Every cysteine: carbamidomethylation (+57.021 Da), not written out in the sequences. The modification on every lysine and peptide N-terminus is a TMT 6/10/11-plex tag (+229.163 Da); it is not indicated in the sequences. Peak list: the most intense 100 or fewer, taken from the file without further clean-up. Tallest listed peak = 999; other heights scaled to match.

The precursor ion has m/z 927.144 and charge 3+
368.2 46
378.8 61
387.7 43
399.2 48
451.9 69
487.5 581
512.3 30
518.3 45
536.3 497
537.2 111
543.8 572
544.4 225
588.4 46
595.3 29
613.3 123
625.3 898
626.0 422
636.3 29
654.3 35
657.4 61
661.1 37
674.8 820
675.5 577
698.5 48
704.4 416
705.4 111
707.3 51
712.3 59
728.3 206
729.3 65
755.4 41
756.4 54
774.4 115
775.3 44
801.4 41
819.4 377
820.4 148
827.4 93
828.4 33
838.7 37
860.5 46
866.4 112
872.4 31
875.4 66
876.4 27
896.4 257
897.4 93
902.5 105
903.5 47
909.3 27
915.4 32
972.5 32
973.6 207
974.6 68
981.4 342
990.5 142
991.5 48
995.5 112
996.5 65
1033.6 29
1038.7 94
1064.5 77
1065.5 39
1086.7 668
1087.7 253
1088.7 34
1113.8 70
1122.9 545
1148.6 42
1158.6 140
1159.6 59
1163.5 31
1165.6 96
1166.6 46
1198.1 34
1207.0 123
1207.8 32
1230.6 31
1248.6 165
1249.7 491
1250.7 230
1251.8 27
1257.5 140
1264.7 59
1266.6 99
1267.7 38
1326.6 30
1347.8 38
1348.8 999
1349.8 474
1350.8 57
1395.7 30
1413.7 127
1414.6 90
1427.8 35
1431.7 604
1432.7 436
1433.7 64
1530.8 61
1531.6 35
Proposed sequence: GSITSVQAIYVPADDLTDPAPATTF (near certain, 99%)
Calculated mass: 2778.4166 Da; Matched intensity: 62%; Bond coverage: 14 of 24; Precursor neutral mass: 2778.410 Da; Specificity: one end was not made by the enzyme; Residues the ladder does not order: G1-T4, Q7-A8, P12-D14, L16-T17, P19-A20, P21-A22, T24-F25
Fragment annotation: y3 368.2; b3 or b8^2 487.5; y5-H2O 518.3; y5 536.3; y5 13C 537.2; b9^2 543.8; b4 588.4; b5 675.5; y7 704.4; y7 13C 705.4; b6 774.4; b6 13C 775.3; y8-H2O 801.4; y8 819.4; y8 13C 820.4; b7 or y9-H2O 902.5; b8 973.6; b8 13C 974.6; b17^2 981.4; y10 1033.6; b18^2 1038.7; b9 1086.7; b9 13C 1087.7; b20^2 1122.9; y11 1148.6; b22^2 1207.0; b10 1249.7; b10 13C 1250.7; b23^2 1257.5; b11 1348.8; b11 13C 1349.8; y14-H2O 1413.7; y14-H2O 13C 1414.6; y14 1431.7; y14 13C 1432.7; y15 1530.8; y15 13C 1531.6

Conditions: organism=Rattus norvegicus. Sample details: strain: Han Wistar (RjHan:WI); time: 12 weeks on diet; diet: CDAA and CSAA animals mixed in one TMT plex. Digestion protease: trypsin. The instrument in this experiment was Orbitrap Fusion Lumos; ions were fragmented by CID. Fragment masses are of low resolution, good to about 0.5 m/z.